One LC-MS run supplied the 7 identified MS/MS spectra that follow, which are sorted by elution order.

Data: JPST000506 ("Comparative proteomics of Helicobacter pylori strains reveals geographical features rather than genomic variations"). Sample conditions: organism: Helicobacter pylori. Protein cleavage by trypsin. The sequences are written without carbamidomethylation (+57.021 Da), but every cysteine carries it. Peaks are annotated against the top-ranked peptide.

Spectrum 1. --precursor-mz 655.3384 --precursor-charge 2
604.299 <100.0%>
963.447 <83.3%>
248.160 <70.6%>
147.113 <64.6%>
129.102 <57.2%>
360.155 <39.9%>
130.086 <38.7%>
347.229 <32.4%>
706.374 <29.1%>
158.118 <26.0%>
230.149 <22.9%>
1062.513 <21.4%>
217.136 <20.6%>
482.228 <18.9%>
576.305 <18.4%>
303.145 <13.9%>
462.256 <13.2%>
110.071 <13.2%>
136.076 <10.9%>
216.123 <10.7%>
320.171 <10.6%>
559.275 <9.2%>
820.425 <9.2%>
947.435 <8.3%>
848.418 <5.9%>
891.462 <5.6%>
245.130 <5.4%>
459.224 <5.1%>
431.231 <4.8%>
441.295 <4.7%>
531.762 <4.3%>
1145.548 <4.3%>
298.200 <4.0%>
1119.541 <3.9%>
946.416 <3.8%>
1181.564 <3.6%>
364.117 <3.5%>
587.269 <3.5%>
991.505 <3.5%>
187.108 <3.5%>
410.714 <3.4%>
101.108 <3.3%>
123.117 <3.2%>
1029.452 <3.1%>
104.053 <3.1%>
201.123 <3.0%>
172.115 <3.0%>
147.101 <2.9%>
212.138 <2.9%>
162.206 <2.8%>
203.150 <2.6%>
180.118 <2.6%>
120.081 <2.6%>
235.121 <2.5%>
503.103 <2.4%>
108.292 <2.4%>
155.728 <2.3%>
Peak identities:
147.113	y1 +K
248.160	y2 +T
347.229	y3 +V
462.256	y4 +D
706.374	y6 +PF
320.171	b2 +YR
604.299	b4 +FH
848.418	b6 +PF
963.447	b7 +D
482.228	b7++
1062.513	b8 +V
531.762	b8++
129.102	y1-H2O
130.086	y1-NH3
230.149	y2-H2O
303.145	b2-NH3
587.269	b4-NH3
946.416	b7-NH3
1145.548	b9-H2O
576.305	a4
820.425	a6
201.123	internal-VT
235.121	internal-HP
245.130	internal-PF
360.155	internal-PFD
459.224	internal-PFDV
101.108	immonium K
110.071	immonium H
120.081	immonium F
136.076	immonium Y
Sequences that fit:
* YRFHPFDVTK [secure, 99%]
Calculated mass: 1308.6615 Da
Intensity explained: 83%
Source protein: Catalase (katA, P77872)
Taxon: Helicobacter pylori
Neutral mass: 1308.662 Da
Residues the ladder does not order: Y1-R2, F3-H4, P5-F6

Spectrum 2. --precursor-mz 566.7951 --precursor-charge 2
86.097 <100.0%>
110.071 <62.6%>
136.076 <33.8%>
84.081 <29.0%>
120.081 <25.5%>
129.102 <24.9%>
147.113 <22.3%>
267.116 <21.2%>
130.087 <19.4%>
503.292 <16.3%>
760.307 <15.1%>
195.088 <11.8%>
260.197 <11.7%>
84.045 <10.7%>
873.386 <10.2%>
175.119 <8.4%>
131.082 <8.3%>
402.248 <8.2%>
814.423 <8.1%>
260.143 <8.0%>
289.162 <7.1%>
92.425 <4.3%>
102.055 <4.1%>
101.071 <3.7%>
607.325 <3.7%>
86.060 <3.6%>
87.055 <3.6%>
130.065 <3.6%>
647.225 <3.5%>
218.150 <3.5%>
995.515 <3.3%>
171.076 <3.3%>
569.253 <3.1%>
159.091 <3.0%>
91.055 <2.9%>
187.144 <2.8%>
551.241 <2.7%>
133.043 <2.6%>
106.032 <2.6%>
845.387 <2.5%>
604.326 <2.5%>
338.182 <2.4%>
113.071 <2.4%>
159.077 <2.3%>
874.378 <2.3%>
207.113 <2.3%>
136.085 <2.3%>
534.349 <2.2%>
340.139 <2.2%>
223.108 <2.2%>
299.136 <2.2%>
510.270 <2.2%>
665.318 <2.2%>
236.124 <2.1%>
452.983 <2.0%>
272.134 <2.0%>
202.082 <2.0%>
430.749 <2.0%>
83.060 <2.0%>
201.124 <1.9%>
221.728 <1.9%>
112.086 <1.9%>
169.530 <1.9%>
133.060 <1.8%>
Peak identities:
147.113	y1 +K
260.197	y2 +L
995.515	y8
195.088	b2 +HG
647.225	b5 +YEC
760.307	b6 +L
873.386	b7 +L
129.102	y1-H2O
130.087	y1-NH3
340.139	b3-H2O
84.045	immonium E-H2O
84.081	immonium K-NH3
86.097	immonium L/I
102.055	immonium E
110.071	immonium H
133.043	immonium C(cam)
136.076	immonium Y
Sequences that fit:
* HGYECLLLK [secure, 99%]
Calculated mass: 1131.5747 Da
Intensity explained: 64%
Source protein: Endonuclease MutS2 (mutS2, O25338)
Taxon: Helicobacter pylori
Neutral mass: 1131.576 Da
Residues the ladder does not order: Y3-C5

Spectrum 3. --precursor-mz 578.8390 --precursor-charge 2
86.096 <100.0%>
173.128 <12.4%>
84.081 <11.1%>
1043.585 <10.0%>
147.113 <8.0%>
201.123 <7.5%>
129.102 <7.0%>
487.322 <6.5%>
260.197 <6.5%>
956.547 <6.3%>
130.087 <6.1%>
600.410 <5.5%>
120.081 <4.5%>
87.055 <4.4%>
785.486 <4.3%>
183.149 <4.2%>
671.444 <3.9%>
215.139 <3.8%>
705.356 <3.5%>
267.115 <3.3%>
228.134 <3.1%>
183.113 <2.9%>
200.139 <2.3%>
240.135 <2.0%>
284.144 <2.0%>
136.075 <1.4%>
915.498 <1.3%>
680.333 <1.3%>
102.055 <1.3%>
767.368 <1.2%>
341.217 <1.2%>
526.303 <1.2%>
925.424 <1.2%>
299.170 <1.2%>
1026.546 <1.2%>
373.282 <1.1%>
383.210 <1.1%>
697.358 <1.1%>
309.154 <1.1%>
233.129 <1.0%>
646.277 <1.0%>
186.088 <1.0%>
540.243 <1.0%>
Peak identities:
147.113	y1 +K
260.197	y2 +L
373.282	y3 +I
487.322	y4 +N
600.410	y5 +L
671.444	y6 +A
785.486	y7 +N
956.547	y9 +GN
1043.585	y10 +S
201.123	b2 +IS
129.102	y1-H2O
130.087	y1-NH3
183.113	b2-H2O
240.135	b3-H2O
540.243	b6-NH3
767.368	b8-NH3
173.128	a2
186.088	internal-NA
200.139	internal-LN-CO
228.134	internal-LN
299.170	internal-NAL
341.217	internal-LNI
84.081	immonium K-NH3
86.096	immonium L/I
87.055	immonium N
Sequences that fit:
* ISGNNALNILK [secure, 99%]
Calculated mass: 1155.6612 Da
Intensity explained: 86%
Source protein: tRNA modification GTPase MnmE (mnmE, A0A7K1NZN0)
Taxon: Helicobacter pylori
Neutral mass: 1155.663 Da
Residues the ladder does not order: G3-N4

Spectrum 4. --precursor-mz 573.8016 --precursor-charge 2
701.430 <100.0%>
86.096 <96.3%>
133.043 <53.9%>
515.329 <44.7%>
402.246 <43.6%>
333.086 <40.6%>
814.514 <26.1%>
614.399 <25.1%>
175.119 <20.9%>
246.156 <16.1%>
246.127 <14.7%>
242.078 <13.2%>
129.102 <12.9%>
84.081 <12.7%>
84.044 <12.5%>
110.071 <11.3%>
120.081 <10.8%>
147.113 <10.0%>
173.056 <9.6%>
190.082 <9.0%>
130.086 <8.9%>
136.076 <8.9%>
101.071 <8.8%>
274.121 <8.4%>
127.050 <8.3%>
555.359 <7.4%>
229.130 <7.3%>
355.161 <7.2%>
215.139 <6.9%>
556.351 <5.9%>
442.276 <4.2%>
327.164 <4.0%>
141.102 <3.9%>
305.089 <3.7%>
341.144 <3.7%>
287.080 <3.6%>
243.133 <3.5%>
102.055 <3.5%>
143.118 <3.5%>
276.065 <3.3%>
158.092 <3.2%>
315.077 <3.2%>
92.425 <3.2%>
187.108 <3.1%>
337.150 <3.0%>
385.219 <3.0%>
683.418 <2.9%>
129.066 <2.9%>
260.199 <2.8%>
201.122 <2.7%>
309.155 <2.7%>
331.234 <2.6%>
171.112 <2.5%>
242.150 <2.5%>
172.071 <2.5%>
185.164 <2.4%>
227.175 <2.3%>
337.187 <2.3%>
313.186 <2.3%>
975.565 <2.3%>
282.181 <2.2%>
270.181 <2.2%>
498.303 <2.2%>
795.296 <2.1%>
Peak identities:
175.119	y1 +R
246.156	y2 +A
402.246	y4 +GV
515.329	y5 +L
614.399	y6 +V
701.430	y7 +S
814.514	y8 +L
173.056	b2 +GD
333.086	b3 +C
158.092	y1-NH3
229.130	y2-NH3
385.219	y4-NH3
498.303	y5-NH3
683.418	y7-H2O
315.077	b3-H2O
305.089	a3
143.118	internal-LG-CO
171.112	internal-LG
187.108	internal-SV
201.122	internal-LS
246.127	internal-CL-CO
270.181	internal-VLG
274.121	internal-CL
276.065	internal-DC
86.096	immonium L/I
133.043	immonium C(cam)
Sequences that fit:
* GDCLSVLGVAR [secure, 99%]
Calculated mass: 1145.5863 Da
Intensity explained: 71%
Source protein: Phenylalanine--tRNA ligase beta subunit (pheT, A0AAE7AR48)
Taxon: Helicobacter pylori
Neutral mass: 1145.589 Da
Residues the ladder does not order: G1-D2, G8-V9

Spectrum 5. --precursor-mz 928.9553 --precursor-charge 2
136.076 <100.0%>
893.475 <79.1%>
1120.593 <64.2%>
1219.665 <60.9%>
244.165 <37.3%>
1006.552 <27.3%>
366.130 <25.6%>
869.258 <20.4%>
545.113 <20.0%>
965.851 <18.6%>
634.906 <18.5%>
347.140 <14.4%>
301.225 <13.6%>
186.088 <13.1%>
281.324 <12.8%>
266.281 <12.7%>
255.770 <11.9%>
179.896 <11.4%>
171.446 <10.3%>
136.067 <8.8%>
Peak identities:
244.165	y2 +PK
893.475	y9
1006.552	y10 +L
1120.593	y11 +N
1219.665	y12 +V
366.130	b3 +SDY
186.088	internal-GQ
136.076	immonium Y
Sequences that fit:
* SDYSGQVNLGYSGITAPK [probable, 90%]
Calculated mass: 1855.8952 Da
Intensity explained: 70%
Neutral mass: 1855.896 Da
Residues the ladder does not order: S1-Y3, S4-Q6, G10-A16, P17-K18

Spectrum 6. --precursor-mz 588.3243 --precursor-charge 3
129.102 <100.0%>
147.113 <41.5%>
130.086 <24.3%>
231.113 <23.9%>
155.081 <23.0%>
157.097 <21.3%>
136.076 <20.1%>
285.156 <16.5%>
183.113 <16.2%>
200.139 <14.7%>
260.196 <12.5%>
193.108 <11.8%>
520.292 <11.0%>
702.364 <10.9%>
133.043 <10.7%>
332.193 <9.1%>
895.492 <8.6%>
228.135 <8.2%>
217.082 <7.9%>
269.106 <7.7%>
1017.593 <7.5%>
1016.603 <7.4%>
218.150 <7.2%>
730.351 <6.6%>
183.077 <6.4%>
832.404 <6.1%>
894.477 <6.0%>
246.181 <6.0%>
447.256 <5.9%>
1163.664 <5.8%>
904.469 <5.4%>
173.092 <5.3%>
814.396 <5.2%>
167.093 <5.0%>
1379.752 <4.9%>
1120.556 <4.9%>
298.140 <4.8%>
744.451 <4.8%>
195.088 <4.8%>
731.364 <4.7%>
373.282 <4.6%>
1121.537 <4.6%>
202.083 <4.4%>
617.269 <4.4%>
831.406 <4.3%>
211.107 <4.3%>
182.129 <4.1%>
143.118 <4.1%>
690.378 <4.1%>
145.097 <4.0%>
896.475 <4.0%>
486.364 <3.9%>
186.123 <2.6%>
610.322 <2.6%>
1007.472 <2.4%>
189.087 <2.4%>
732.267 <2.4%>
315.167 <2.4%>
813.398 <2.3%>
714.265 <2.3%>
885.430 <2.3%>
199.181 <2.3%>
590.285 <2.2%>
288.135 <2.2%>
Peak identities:
147.113	y1 +K
260.196	y2 +I
373.282	y3 +L
486.364	y4 +I
744.451	y6 +EE
1016.603	y9 +GSK
1163.664	y10 +F
1379.752	y12 +SE
690.378	y12++
157.097	b2 +GV
285.156	b3 +Q
130.086	y1-NH3
730.351	b7-NH3
129.102	a2
189.087	internal-SE-CO
200.139	internal-VQ-CO
217.082	internal-SE
228.135	internal-VQ
315.167	internal-QVS
Sequences that fit:
* GVQVSEFGSKEEILIK [secure, 99%]
Calculated mass: 1761.9513 Da
Intensity explained: 49%
Source protein: Protein translocase subunit SecF (secF, O26073)
Taxon: Helicobacter pylori
Neutral mass: 1761.951 Da
Residues the ladder does not order: G1-V2, S5-E6, G8-K10

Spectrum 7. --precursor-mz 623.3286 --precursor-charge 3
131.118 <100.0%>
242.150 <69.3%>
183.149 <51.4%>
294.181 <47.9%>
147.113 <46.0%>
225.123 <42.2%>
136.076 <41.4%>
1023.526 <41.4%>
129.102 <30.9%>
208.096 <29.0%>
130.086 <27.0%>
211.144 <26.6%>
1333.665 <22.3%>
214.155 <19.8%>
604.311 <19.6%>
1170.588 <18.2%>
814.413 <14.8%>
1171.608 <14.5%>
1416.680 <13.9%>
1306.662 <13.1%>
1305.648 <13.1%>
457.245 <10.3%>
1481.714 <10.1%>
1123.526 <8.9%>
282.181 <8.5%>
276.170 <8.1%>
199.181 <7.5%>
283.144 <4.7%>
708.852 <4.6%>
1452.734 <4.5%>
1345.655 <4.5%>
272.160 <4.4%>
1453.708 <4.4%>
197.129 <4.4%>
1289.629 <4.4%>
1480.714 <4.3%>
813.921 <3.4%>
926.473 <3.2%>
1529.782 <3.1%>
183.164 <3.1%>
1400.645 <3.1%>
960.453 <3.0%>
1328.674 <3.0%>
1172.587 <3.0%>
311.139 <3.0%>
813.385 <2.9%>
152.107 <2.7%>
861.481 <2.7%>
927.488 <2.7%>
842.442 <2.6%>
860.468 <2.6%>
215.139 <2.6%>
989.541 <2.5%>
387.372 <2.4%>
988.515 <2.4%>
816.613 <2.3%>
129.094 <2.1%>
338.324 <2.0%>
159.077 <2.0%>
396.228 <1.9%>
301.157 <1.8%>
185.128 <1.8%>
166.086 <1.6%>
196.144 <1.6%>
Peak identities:
147.113	y1 +K
294.181	y2 +F
457.245	y3 +Y
604.311	y4 +F
988.515	y7 +RLD
1345.655	y10 +NNE
1416.680	y11 +A
708.852	y11++
1529.782	y12 +L
813.921	y13++ +P
242.150	b2 +LQ
129.102	y1-H2O
130.086	y1-NH3
276.170	y2-H2O
814.413	y6-H2O
225.123	b2-NH3
214.155	a2
183.149	internal-PL-CO
185.128	internal-LA
211.144	internal-PL
282.181	internal-PLA
283.144	internal-FY-CO
311.139	internal-FY
396.228	internal-PLAN
136.076	immonium Y
Sequences that fit:
* LQPLANNERLDFYFK [secure, 99%]
Calculated mass: 1866.9628 Da
Intensity explained: 58%
Source protein: 2-dehydro-3-deoxyphosphooctonate aldolase (kdsA, P56060)
Taxon: Helicobacter pylori
Neutral mass: 1866.964 Da
Residues the ladder does not order: L1-Q2, N6-E8, R9-D11